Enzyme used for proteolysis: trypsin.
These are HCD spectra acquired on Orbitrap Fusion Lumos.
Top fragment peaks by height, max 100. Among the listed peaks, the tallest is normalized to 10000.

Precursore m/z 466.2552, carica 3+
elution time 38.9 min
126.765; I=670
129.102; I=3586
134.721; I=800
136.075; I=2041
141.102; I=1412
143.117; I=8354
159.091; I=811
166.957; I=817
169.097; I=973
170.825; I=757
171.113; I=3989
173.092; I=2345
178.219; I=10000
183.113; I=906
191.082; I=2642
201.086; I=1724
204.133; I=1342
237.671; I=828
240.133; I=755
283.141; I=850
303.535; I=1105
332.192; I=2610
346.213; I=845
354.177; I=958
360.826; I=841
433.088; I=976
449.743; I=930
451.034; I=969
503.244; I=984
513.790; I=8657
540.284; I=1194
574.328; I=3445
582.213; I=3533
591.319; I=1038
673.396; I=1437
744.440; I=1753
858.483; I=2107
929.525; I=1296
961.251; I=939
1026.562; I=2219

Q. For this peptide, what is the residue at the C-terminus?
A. Lysine, symbol K.

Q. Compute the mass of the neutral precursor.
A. 1395.744 Da, i.e. (m/z − 1.00728) × 3.

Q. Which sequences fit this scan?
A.
* AVAEPANAVK[+114.0429]GAGK 0.99

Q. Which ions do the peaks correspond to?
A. 204.133 y2, 332.192 y4, 574.328 y5, 673.396 y6, 744.440 y7, 858.483 y8, 929.525 y9, 1026.562 y10, 513.790 y10 2+, 171.113 b2, 129.102 y1-H2O, 143.117 a2, 141.102 internal PA-CO, 169.097 internal PA, 173.092 internal AE-CO, 201.086 internal AE, 283.141 internal PAN, 354.177 internal PANA